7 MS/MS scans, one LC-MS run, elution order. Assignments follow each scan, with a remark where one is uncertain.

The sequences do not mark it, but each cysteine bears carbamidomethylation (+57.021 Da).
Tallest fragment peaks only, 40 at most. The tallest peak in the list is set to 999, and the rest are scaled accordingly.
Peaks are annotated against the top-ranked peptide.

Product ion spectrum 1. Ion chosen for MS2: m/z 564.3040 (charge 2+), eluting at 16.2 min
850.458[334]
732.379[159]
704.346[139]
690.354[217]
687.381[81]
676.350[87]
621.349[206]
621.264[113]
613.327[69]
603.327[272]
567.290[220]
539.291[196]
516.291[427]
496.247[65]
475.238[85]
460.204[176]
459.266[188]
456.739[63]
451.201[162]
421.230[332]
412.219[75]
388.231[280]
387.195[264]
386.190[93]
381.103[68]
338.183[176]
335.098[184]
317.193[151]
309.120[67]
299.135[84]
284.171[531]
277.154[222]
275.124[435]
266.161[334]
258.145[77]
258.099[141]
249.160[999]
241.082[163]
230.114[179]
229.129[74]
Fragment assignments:
y(2) 284.171
y(3) 421.230
y(5) 621.349
y(7) 850.458
b(2) 277.154
y(2)-H2O 266.161
y(6)-NH3 732.379
a(2) 249.160
int. SLH 338.183
int. SLHH 475.238
First choice: LYTQSLHHK as its M+1 isotope
Assignment confidence: near certain, 98%
Other possibilities: none in contention

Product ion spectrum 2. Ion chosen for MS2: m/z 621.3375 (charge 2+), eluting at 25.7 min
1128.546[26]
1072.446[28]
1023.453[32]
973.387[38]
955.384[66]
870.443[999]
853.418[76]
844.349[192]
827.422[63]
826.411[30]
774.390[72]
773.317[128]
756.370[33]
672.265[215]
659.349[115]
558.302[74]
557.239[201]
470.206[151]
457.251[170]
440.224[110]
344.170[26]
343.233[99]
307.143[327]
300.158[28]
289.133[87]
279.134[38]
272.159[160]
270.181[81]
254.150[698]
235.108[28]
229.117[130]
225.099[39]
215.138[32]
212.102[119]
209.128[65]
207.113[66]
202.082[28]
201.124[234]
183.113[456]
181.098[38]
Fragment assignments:
y(4) 457.251
y(5) 558.302
y(6) 659.349
y(8) 870.443
b(2) 201.124
b(3) 272.159
y(4)-NH3 440.224
y(7)-NH3 756.370
y(8)-NH3 853.418
b(2)-H2O 183.113
b(3)-H2O 254.150
int. PN 212.102
int. TTP 300.158
First choice: LSAVPNTTPNAR as its M+1 isotope
Assignment confidence: near certain, 99%
Other possibilities: none in contention

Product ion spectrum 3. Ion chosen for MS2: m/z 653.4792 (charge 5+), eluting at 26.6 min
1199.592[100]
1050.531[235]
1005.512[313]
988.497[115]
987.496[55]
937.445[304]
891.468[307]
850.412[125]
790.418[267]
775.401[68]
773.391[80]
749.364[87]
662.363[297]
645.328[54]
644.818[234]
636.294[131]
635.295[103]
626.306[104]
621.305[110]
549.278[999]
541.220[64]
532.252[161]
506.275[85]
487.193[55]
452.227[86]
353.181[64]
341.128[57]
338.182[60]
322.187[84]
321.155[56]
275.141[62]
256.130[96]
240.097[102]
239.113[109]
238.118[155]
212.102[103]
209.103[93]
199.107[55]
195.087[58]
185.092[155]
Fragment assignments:
y(2) 338.182
y(3) 452.227
y(4) 549.278
y(4) 2+ 275.141
y(5) 662.363
y(6) 790.418
y(7) 891.468
y(8) 1005.512
y(10) 1199.592
b(2) 185.092
b(3) 256.130
b(4) 353.181
y(2)-NH3 321.155
y(4)-NH3 532.252
y(5)-NH3 645.328
y(6)-NH3 773.391
y(8)-H2O 987.496
b(3)-H2O 238.118
int. HG 195.087
int. PT 199.107
int. PN 212.102
int. PTCQ 487.193
y(8)-H2O iso1 988.497
First choice: PSAPTCQHGSYHQCECYGHNTQLPNYR as its M+1 isotope
Assignment confidence: very likely, 85%
Other possibilities: none in contention

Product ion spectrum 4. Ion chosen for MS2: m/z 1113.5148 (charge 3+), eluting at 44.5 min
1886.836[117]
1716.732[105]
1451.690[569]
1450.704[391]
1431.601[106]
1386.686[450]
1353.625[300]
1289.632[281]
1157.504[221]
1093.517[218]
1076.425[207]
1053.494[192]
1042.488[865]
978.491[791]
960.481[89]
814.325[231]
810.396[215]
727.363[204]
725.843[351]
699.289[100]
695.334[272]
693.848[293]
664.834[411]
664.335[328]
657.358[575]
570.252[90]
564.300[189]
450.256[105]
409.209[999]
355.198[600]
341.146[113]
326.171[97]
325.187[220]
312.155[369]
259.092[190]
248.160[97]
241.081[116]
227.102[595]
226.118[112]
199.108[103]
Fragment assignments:
y(2) 248.160
y(4) 450.256
y(5) 564.300
y(6) 727.363
y(9) 1042.488
y(10) 1157.504
y(12) 1353.625
y(13) 1450.704
y(13) 2+ 725.843
b(17) 1886.836
y(7)-CH4SO 810.396
y(9)-CH4SO 978.491
y(10)-CH4SO 1093.517
y(10)-H2O 2+ 570.252
y(12)-CH4SO 1289.632
y(13)-CH4SO 1386.686
y(13)-CH4SO 2+ 693.848
int. PVD 312.155
int. PQD 341.146
int. PEK 355.198
int. PPVD 409.209
int. PEKPQD 695.334
int. PQDTQE 699.289
First choice: GLPEKPQDTQEDFDTANPPVDPAM(ox)YNTTTK as its M+2 isotope
Assignment confidence: very likely, 85%
Other possibilities: none in contention

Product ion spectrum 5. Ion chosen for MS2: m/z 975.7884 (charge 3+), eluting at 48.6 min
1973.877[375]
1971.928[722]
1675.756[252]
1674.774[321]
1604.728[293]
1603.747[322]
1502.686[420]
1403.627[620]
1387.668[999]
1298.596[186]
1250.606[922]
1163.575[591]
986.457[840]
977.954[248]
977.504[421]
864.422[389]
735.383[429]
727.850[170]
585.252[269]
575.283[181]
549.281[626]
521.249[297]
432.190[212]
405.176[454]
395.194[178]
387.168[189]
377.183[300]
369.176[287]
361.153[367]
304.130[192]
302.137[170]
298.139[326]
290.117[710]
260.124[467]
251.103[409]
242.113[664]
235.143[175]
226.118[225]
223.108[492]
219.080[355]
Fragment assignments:
y(5) 521.249
y(7) 735.383
y(8) 864.422
y(9) 977.504
y(11) 1163.575
y(12) 1250.606
y(13) 1387.668
y(14) 1502.686
y(15) 1603.747
y(19) 1971.928
y(19) 2+ 986.457
b(3) 260.124
b(17) 1674.774
y(19)-NH3 2+ 977.954
y(28)-NH3 2+ 1403.627
b(3)-H2O 242.113
b(4)-H2O 405.176
b(6)-H2O 575.283
int. AM(ox) 219.080
int. SY-CO 223.108
int. SY 251.103
int. AAM(ox) 290.117
int. PAE 298.139
int. EAT 302.137
int. AAM(ox)A 361.153
int. APAE 369.176
int. M(ox)AAP 387.168
int. PAEATD 585.252
First choice: TASYVAAM(ox)AAPAEATDHSGEIETLSGAMR as its M+1 isotope
Assignment confidence: very likely, 90%
Other possibilities: none in contention

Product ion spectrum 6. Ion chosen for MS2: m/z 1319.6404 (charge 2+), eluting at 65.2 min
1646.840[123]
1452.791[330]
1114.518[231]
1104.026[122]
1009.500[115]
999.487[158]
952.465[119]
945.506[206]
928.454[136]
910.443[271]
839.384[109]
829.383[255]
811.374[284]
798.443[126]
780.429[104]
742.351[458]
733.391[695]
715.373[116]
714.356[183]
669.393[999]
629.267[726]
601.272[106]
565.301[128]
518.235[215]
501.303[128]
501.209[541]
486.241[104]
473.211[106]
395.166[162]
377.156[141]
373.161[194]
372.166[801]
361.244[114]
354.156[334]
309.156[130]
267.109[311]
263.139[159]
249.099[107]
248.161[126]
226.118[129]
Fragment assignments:
y(2) 248.161
y(3) 361.244
y(5) 565.301
y(7) 733.391
y(9) 1009.500
b(3) 372.166
b(4) 501.209
b(5) 629.267
b(6) 742.351
b(7) 829.383
b(8) 928.454
b(9) 999.487
b(10) 1114.518
y(5)-CH4SO 501.303
y(7)-CH4SO 669.393
y(9)-CH4SO 945.506
b(3)-H2O 354.156
b(7)-H2O 811.374
b(8)-H2O 910.443
a(4) 473.211
a(5) 601.272
a(6) 714.356
int. PAG 226.118
int. HE-H2O 249.099
int. HE 267.109
int. HEQ-H2O 377.156
int. HEQ 395.166
int. PAGM(ox)L 486.241
First choice: AYHEQLSVADITN(deam)SVFEPAGM(ox)LTK
Assignment confidence: likely, 70%
Other possibilities: AYHEQLSVADITNSVFEPAGM(ox)LTK as its M+1 isotope (long shot, 20%)
Either deamidation, or the instrument picked a heavier isotope.

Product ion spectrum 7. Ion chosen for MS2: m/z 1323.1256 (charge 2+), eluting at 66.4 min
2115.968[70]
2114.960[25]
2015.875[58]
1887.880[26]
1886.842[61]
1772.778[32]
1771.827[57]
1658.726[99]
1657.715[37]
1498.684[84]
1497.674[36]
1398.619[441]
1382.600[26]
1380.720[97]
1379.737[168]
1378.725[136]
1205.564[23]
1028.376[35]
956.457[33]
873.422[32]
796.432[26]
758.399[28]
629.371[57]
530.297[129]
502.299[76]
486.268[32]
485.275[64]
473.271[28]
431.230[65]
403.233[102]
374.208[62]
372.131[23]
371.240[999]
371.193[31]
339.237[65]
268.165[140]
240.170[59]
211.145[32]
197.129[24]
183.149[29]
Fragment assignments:
y(3) 371.240
y(4) 486.268
y(8) 796.432
y(9) 956.457
y(13) 1398.619
y(14) 1497.674
y(15) 1657.715
b(3) 268.165
b(4) 431.230
b(5) 530.297
b(6) 629.371
b(7) 758.399
b(8) 873.422
b(17)-H2O 1886.842
a(3) 240.170
a(4) 403.233
a(5) 502.299
int. PL-CO 183.149
int. VP 197.129
int. PL 211.145
int. PCN 372.131
int. PLY 374.208
y(14) iso1 1498.684
y(15) iso1 1658.726
First choice: GPLYVVEDLCVPCNACGGPVDPVR as its M+2 isotope
Assignment confidence: very likely, 95%
Other possibilities: none in contention

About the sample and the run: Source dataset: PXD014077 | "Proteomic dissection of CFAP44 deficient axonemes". Source species: Leishmania mexicana MHOM/GT/2001/U1103. Promastigotes extracted with 1% octylglucoside, then 1M NaCl; flagellar skeletons purified by sucrose gradient centrifugation; FASP tryptic digestion; LC-MS/MS on Q Exactive; label-free quantitation (SINQ). Experimental condition: strain: MHOM/GT/2001/U1103 Cas9 T7; material: flagellar skeletons (axonemes) of promastigotes; genotype: parental (Cas9 T7); extract: detergent- and salt-insoluble flagellar skeleton fraction. Digestion enzyme: trypsin. Mass spectrometer Q Exactive, fragmentation HCD.